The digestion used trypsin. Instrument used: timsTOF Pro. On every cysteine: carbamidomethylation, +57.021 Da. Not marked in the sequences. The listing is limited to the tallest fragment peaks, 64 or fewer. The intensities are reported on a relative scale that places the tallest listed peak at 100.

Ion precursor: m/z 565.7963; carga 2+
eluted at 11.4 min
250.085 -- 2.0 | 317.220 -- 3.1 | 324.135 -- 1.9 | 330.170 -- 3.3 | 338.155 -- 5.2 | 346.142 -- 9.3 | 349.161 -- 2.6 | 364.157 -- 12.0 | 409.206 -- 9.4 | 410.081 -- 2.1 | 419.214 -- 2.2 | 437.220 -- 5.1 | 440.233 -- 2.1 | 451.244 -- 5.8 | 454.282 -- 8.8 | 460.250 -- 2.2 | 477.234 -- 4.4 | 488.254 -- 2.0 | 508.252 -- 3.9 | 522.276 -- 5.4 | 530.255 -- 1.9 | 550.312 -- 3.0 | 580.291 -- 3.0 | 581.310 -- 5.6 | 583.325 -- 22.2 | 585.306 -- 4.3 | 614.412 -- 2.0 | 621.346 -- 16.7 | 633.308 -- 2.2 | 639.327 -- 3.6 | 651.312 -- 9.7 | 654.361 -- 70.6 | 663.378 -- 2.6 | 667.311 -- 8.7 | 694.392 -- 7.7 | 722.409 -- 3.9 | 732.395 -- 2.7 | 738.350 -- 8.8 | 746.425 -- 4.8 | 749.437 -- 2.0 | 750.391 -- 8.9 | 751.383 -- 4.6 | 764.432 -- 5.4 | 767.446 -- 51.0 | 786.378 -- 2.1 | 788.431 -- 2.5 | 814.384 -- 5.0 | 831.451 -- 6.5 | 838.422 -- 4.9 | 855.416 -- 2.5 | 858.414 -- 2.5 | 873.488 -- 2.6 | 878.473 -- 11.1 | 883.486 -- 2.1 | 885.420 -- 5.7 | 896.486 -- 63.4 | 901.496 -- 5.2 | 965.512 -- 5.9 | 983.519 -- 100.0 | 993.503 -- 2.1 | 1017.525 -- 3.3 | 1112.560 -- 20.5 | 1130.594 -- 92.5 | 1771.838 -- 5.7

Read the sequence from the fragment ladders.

In neutral form, the 2+ precursor at m/z 565.7963 has a mass of 1129.578 Da.

In the y series, reading runs from the C-terminus and begins at water plus a proton (19.018):
y? 317.220: +298.202 = an unread stretch
y? 454.282: +137.062 = H
y? 583.325: +129.043 = E
y? 654.361: +71.036 = A
y? 767.446: +113.085 = L/I
y? 896.486: +129.040 = E
y? 983.519: +87.033 = S
Delta mass, final y ion to intact peptide (MH+): 147.07 = F

b ladder, read from the N-terminal end, beginning with a proton (1.007):
b? 364.157: +363.150 = an unread stretch
b? 477.234: +113.077 = L/I
b? 814.384: +337.150 = an unread stretch
b? 885.420: +71.036 = A
Last b ion to whole peptide (MH+, less water): 227.15 = a gap consistent with A + R, or K + V

That gives FSELAEHA(227.15 Da); these steps do not settle the rest. I and L are not distinguished.

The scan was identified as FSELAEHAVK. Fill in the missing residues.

227.15 = VK (calculated 227.163)
Its calculated mass is 1129.577 Da, and the precursor gives 1129.578.

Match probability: 99%
Peak labels: y3 317.220; internal-SEL 330.170; b3-H2O 346.142; b3 364.157; internal-EHAV 437.220; y8-NH3 2+ 440.233; y4 454.282; b4 477.234; b5-H2O 530.255; y5 583.325; y6 654.361; y7-H2O 749.437; y7 767.446; a7 786.378; b7 814.384; y8-H2O 878.473; b8 885.420; y8 896.486; y9-H2O 965.512; y9 983.519; precursor 1130.594